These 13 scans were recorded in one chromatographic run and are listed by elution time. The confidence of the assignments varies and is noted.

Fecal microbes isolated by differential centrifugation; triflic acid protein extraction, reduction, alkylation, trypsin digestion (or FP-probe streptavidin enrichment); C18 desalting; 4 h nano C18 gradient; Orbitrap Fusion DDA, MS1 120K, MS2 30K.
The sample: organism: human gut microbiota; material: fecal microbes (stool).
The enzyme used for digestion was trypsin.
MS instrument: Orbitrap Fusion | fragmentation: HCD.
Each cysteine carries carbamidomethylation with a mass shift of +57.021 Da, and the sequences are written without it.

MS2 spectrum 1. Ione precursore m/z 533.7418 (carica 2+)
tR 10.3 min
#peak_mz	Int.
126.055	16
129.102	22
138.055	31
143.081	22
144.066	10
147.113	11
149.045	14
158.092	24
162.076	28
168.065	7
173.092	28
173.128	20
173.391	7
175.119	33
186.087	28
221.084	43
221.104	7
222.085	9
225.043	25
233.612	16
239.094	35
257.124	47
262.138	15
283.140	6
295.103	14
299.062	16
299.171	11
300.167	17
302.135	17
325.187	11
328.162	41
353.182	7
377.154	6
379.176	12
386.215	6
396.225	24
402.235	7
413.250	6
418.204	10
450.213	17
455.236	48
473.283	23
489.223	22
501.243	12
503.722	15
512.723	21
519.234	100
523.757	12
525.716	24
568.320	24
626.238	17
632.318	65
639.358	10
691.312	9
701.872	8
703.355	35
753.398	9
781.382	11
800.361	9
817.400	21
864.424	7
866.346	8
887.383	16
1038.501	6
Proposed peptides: {"AANALCAGM[+31.9898]R": 0.40}
Matched peaks: 143.081 -> b2 | 158.092 -> y1-NH3 | 175.119 -> y1 | 257.124 -> b3 | 300.167 -> a4 | 328.162 -> b4 | 626.238 -> y5

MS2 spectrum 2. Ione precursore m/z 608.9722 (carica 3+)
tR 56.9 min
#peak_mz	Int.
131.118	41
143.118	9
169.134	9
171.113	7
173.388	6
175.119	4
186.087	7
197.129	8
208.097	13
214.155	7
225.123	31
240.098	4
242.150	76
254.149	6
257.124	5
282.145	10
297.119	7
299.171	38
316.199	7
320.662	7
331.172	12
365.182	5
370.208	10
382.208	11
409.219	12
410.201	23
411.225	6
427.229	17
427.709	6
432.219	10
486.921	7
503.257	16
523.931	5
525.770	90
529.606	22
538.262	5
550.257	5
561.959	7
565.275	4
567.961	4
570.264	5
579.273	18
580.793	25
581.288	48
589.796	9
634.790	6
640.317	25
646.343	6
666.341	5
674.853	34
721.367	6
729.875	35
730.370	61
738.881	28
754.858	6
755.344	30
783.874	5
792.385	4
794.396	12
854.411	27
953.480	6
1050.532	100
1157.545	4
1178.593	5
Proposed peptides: {"LQQGLQP[+15.9949]VVDHATCSR": 0.15, "LQQGLQPVVDH[+15.9949]ATCSR": 0.15}
The doubt is over which residue is modified.
Matched peaks for the first candidate: 175.119 -> y1 | 214.155 -> a2 | 225.123 -> b2-NH3 | 242.150 -> b2 | 299.171 -> int(QGL) | 370.208 -> b3 | 409.219 -> b4-H2O | 410.201 -> b4-NH3 | 427.229 -> b4 | 570.264 -> y10-H2O²⁺ | 579.273 -> y10²⁺ | 634.790 -> y11-NH3²⁺ | 783.874 -> y14-NH3²⁺ | 792.385 -> y14²⁺ | 1157.545 -> y10

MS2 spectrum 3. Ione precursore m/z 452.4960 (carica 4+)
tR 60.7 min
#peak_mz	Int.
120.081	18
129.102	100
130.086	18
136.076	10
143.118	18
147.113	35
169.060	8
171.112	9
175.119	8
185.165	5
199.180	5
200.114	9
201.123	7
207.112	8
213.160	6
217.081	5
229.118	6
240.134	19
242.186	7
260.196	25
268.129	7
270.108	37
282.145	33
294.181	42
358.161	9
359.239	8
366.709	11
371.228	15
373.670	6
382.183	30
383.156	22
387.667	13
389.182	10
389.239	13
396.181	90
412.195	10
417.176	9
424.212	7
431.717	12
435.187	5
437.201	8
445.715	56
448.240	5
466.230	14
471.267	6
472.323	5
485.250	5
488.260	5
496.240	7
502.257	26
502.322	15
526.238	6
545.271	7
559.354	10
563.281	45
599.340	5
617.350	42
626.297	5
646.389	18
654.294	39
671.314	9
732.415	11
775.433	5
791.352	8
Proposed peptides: {"[+43.0058]-RPDNQHVILKPGDFK": 0.85}
Matched peaks: 120.081 -> immonium F | 129.102 -> y1-H2O | 130.086 -> y1-NH3 | 147.113 -> y1 | 185.165 -> int(VI-CO) | 200.114 -> b1 | 213.160 -> int(VI) | 242.186 -> int(LK) | 270.108 -> int(PGD) | 282.145 -> y5²⁺ | 294.181 -> y2 | 387.667 -> b6-NH3²⁺ | 396.181 -> b6²⁺ | 412.195 -> b3 | 417.176 -> int(PGDF) | 437.201 -> b7-NH3²⁺ | 445.715 -> b7²⁺ | 448.240 -> precursor-NH3⁴⁺ | 466.230 -> y4 | 502.257 -> b8²⁺ | 526.238 -> b4 | 545.271 -> y5-H2O | 563.281 -> y5 | 626.297 -> a5 | 654.294 -> b5 | 791.352 -> b6

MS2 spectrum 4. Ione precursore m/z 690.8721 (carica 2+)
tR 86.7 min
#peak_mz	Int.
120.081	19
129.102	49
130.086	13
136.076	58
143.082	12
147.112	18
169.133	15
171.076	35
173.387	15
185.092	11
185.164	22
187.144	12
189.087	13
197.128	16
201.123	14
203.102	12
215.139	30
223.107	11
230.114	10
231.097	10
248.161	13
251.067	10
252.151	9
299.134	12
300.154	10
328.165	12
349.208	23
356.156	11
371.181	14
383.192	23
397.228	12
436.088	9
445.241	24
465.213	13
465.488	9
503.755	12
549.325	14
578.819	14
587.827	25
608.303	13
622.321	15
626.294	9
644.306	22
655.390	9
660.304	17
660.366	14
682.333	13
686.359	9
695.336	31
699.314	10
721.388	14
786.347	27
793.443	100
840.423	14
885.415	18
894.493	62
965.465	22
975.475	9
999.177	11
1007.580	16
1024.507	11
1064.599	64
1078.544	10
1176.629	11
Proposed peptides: {"STQGLTPFTVTTK": 0.99}
Matched peaks: 120.081 -> immonium F | 129.102 -> y1-H2O | 130.086 -> y1-NH3 | 147.112 -> y1 | 171.076 -> b2-H2O | 189.087 -> b2 | 248.161 -> y2 | 299.134 -> b3-H2O | 349.208 -> y3 | 356.156 -> b4-H2O | 397.228 -> y7²⁺ | 445.241 -> int(PFTV) | 549.325 -> y5 | 587.827 -> y11-H2O²⁺ | 793.443 -> y7 | 894.493 -> y8 | 1007.580 -> y9 | 1064.599 -> y10

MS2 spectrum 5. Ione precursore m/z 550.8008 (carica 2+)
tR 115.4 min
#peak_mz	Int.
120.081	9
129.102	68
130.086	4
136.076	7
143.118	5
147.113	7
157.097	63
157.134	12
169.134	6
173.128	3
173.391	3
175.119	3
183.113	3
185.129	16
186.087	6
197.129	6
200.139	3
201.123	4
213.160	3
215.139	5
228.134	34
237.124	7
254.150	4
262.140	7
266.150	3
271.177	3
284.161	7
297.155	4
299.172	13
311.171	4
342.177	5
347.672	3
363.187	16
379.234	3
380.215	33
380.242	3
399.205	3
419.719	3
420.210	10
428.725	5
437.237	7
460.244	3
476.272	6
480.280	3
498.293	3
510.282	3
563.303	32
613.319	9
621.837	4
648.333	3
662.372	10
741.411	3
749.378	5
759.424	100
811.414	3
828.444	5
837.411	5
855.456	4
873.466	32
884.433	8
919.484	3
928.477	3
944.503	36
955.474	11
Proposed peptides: {"[+43.0058]-LANPVSLTDK": 0.85}
Matched peaks: 129.102 -> a1 | 130.086 -> y1-NH3 | 147.113 -> y1 | 157.097 -> b1 | 169.134 -> int(PV-CO) | 173.128 -> int(SL-CO) | 183.113 -> int(SL-H2O) | 186.087 -> int(AN) | 197.129 -> int(PV) | 200.139 -> a2 | 201.123 -> int(SL) | 215.139 -> int(LT) | 228.134 -> b2 | 262.140 -> y2 | 266.150 -> int(PVS-H2O) | 284.161 -> int(PVS) | 311.171 -> int(NPV) | 342.177 -> b3 | 363.187 -> y3 | 380.215 -> y7²⁺ | 428.725 -> y8-NH3²⁺ | 437.237 -> y8²⁺ | 476.272 -> y4 | 498.293 -> int(PVSLT) | 563.303 -> y5 | 613.319 -> int(PVSLTD) | 662.372 -> y6 | 741.411 -> y7-H2O | 759.424 -> y7 | 855.456 -> y8-H2O | 873.466 -> y8 | 944.503 -> y9

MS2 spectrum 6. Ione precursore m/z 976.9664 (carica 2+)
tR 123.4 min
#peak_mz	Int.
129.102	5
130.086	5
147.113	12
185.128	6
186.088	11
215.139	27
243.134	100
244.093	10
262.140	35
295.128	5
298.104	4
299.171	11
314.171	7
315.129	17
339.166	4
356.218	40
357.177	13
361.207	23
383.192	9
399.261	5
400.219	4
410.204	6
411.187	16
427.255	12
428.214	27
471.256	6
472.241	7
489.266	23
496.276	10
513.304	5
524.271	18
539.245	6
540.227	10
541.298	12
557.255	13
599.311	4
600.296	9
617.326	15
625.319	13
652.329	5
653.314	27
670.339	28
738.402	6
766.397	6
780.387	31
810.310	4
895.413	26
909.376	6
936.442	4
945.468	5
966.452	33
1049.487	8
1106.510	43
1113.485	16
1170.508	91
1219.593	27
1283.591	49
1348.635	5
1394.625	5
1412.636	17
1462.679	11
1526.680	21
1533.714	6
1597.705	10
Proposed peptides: {"LEIANELGMSN[+0.9840]YQQVDK": 0.99}
Matched peaks: 129.102 -> y1-H2O | 130.086 -> y1-NH3 | 147.113 -> y1 | 185.128 -> int(IA) | 186.088 -> int(AN) | 215.139 -> a2 | 243.134 -> b2 | 244.093 -> int(NE) | 262.140 -> y2 | 299.171 -> int(IAN) | 314.171 -> int(EIA) | 315.129 -> int(ANE) | 339.166 -> int(NEL-H2O) | 356.218 -> b3 | 357.177 -> int(NEL) | 361.207 -> y3 | 399.261 -> a4 | 427.255 -> b4 | 428.214 -> int(EIAN) | 471.256 -> y4-H2O | 472.241 -> y4-NH3 | 489.266 -> y4 | 513.304 -> a5 | 524.271 -> b5-NH3 | 541.298 -> b5 | 599.311 -> y5-H2O | 600.296 -> y5-NH3 | 617.326 -> y5 | 652.329 -> b6-H2O | 653.314 -> b6-NH3 | 670.339 -> b6 | 766.397 -> b7-NH3 | 780.387 -> y6 | 895.413 -> y7 | 1113.485 -> y9 | 1170.508 -> y10 | 1283.591 -> y11 | 1394.625 -> y12-H2O | 1412.636 -> y12 | 1526.680 -> y13 | 1597.705 -> y14

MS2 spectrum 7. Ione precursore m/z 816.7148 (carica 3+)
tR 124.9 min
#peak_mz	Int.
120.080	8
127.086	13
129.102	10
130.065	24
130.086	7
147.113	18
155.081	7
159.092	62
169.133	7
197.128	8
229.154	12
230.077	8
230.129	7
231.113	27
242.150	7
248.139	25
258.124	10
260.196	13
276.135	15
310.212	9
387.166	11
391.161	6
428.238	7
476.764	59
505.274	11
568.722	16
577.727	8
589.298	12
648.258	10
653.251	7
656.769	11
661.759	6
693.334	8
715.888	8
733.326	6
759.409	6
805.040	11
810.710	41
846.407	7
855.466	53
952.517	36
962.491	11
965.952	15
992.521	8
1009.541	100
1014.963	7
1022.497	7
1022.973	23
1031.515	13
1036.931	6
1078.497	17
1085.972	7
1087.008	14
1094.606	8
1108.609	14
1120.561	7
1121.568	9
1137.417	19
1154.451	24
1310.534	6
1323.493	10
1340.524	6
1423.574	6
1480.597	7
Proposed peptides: {"QFQNGNDVNDWVGPPNNNGVIK plus a sodium ion in place of a proton (+21.982 Da), site not determined": 0.40}
Matched peaks: 120.080 -> immonium F | 127.086 -> int(GP-CO) | 129.102 -> y1-H2O | 130.086 -> y1-NH3 | 147.113 -> y1 | 155.081 -> int(GP) | 159.092 -> immonium W | 230.077 -> int(ND) | 248.139 -> a2 | 258.124 -> b2-H2O | 260.196 -> y2 | 276.135 -> b2 | 387.166 -> b3-NH3 | 428.238 -> y8²⁺ | 476.764 -> y9²⁺ | 505.274 -> y10²⁺ | 810.710 -> precursor-H2O³⁺ | 855.466 -> y8 | 952.517 -> y9 | 965.952 -> y18²⁺ | 992.521 -> y10-NH3 | 1009.541 -> y10 | 1022.973 -> y19²⁺ | 1078.497 -> y20-NH3²⁺ | 1087.008 -> y20²⁺ | 1108.609 -> y11 | 1137.417 -> b10-NH3 | 1154.451 -> b10 | 1323.493 -> b11-NH3 | 1340.524 -> b11

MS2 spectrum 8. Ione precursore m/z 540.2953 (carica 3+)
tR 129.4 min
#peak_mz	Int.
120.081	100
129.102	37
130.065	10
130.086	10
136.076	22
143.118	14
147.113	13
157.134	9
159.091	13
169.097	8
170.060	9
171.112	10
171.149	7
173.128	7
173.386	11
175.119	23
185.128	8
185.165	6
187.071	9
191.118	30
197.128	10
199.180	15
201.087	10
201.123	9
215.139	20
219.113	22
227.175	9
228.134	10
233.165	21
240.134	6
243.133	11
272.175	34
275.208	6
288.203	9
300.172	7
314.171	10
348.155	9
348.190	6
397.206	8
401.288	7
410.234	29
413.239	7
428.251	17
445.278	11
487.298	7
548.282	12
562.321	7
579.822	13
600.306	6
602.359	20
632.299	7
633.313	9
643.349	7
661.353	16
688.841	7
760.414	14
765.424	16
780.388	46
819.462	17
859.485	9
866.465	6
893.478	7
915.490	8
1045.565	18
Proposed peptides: {"FAELLGEVVTDS[-18.0106]TKK": 0.50, "FAELLGEVVTDST[-18.0106]KK": 0.15, "FAELLGEVVTD[-18.0106]STKK": 0.15}
The doubt is over which residue is modified.
Matched peaks for the first candidate: 120.081 -> immonium F | 129.102 -> y1-H2O | 130.086 -> y1-NH3 | 147.113 -> y1 | 191.118 -> a2 | 219.113 -> b2 | 275.208 -> y2 | 314.171 -> int(AEL) | 348.155 -> b3 | 413.239 -> int(ELLG) | 428.251 -> y4-NH3 | 445.278 -> y4 | 579.822 -> y11²⁺ | 643.349 -> y6-H2O | 661.353 -> y6 | 760.414 -> y7 | 859.485 -> y8 | 1045.565 -> y10

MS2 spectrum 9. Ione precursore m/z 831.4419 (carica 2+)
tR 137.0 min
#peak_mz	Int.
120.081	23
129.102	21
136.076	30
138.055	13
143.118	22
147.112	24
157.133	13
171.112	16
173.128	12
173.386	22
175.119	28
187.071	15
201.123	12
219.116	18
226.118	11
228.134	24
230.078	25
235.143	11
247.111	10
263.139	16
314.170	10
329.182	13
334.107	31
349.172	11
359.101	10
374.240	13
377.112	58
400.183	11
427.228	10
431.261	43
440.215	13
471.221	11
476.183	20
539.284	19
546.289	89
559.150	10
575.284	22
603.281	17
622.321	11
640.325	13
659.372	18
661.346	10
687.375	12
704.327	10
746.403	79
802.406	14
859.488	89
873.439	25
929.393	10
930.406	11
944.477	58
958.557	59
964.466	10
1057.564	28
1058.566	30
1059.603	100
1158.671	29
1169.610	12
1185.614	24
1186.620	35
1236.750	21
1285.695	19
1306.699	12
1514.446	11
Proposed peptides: {"LEEMVTVLSIDGGGIK selected as M+1": 0.90}
Matched peaks: 129.102 -> y1-H2O | 147.112 -> y1 | 228.134 -> int(GGI) | 230.078 -> int(DGG) | 374.240 -> y4 | 431.261 -> y5 | 546.289 -> y6 | 659.372 -> y7 | 746.403 -> y8 | 802.406 -> b7 | 859.488 -> y9 | 958.557 -> y10 | 1059.603 -> y11 | 1158.671 -> y12

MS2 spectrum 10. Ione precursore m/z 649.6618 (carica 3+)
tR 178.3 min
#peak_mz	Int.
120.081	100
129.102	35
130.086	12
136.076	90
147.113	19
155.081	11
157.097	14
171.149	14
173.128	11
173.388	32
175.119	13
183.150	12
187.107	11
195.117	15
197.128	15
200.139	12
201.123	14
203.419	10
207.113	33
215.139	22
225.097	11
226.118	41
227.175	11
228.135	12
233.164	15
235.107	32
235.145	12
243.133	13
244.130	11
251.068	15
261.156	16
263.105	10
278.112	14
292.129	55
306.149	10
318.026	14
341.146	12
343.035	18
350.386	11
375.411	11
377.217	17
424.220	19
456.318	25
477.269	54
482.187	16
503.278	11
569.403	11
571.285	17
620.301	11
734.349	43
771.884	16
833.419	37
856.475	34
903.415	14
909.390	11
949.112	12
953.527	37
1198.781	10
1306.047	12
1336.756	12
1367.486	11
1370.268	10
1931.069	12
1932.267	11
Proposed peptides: {"AYGLPQDTGPLVYFYNK selected as M+1": 0.99}
Matched peaks: 120.081 -> immonium F | 129.102 -> y1-H2O | 130.086 -> y1-NH3 | 136.076 -> immonium Y | 147.113 -> y1 | 207.113 -> a2 | 235.107 -> b2 | 244.130 -> y2-NH3 | 261.156 -> y2 | 292.129 -> b3 | 341.146 -> int(PQD) | 424.220 -> y3 | 571.285 -> y4 | 734.349 -> y5 | 833.419 -> y6 | 903.415 -> b9

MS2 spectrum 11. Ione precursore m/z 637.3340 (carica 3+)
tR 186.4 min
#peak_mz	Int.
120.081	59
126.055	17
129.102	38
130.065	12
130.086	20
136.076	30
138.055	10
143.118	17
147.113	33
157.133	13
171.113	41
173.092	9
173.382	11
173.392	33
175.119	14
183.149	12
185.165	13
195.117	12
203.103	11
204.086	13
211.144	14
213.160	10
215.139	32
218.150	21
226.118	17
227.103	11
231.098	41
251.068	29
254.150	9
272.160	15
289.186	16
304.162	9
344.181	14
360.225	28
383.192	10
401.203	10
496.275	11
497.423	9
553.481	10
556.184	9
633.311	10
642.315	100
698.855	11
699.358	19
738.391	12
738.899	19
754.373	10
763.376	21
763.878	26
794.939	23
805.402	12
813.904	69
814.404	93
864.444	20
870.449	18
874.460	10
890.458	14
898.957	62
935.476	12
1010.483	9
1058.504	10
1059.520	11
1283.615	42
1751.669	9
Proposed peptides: unknown

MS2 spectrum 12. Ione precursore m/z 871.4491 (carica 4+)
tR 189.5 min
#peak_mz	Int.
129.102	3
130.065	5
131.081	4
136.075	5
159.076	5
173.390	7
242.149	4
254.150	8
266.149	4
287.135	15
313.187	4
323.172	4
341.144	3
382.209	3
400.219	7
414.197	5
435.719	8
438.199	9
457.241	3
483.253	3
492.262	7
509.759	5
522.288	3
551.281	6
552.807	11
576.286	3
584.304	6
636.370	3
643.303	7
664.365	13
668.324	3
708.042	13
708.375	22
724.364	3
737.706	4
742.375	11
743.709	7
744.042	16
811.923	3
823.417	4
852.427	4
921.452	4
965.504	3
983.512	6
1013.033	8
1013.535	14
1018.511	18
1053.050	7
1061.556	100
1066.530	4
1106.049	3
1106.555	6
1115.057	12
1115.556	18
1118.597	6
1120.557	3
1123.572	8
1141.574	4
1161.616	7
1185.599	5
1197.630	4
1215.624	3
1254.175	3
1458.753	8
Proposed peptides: {"SAQLGDAVQLASLPPAGDILPNKTP[+15.9949]CYITGWGR": 0.15, "SAQLGDAVQLASLPPAGDILP[+15.9949]NKTPCYITGWGR": 0.10, "SAQLGDAVQLASLPP[+15.9949]AGDILPNKTPCYITGWGR": 0.10}
The doubt is over which residue is modified.
Matched peaks for the first candidate: 131.081 -> a2 | 136.075 -> immonium Y | 159.076 -> b2 | 266.149 -> int(PPA) | 287.135 -> b3 | 313.187 -> int(AQL) | 323.172 -> int(PPAG) | 341.144 -> int(PAGD) | 382.209 -> b4-H2O | 400.219 -> b4 | 414.197 -> int(QLGD) | 438.199 -> int(PPAGD) | 457.241 -> b5 | 551.281 -> int(PPAGDI) | 576.286 -> y5 | 643.303 -> b7 | 724.364 -> b8-H2O | 742.375 -> b8 | 743.709 -> y20³⁺ | 744.042 -> y20³⁺+i | 852.427 -> y7 | 965.504 -> b10-H2O | 983.512 -> b10 | 1066.530 -> y19²⁺ | 1106.049 -> y20-H2O²⁺ | 1106.555 -> y20-NH3²⁺ | 1115.057 -> y20²⁺ | 1115.556 -> y20²⁺+i | 1123.572 -> b12-H2O | 1141.574 -> b12

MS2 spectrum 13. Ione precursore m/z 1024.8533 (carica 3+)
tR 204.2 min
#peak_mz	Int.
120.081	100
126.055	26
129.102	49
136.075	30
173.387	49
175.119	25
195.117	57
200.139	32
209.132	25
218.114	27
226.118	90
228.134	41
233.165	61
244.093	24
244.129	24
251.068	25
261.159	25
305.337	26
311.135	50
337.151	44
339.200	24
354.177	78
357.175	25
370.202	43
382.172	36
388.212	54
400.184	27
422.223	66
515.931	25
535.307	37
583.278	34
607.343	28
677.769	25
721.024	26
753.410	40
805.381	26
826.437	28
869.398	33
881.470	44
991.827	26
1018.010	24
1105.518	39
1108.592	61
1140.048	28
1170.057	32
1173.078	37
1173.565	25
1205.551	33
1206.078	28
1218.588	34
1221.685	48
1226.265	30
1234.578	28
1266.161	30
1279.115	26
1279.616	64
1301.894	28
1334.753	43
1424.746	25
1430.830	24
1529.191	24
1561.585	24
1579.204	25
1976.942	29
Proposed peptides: {"FIGSSSHFGQGIFENELLNIQFAISTSK selected as M+1": 0.80, "FIGSSSHFGQGIFEDELLNIQFAISTSK": 0.10}
More than one peptide fits the precursor and some of the fragments.
Matched peaks for the first candidate: 120.081 -> immonium F | 129.102 -> y1-H2O | 233.165 -> a2 | 261.159 -> b2 | 357.175 -> int(NEL) | 422.223 -> y4 | 535.307 -> y5 | 753.410 -> y7 | 869.398 -> b16²⁺ | 881.470 -> y8 | 1105.518 -> b11 | 1108.592 -> y10 | 1218.588 -> b12 | 1221.685 -> y11 | 1334.753 -> y12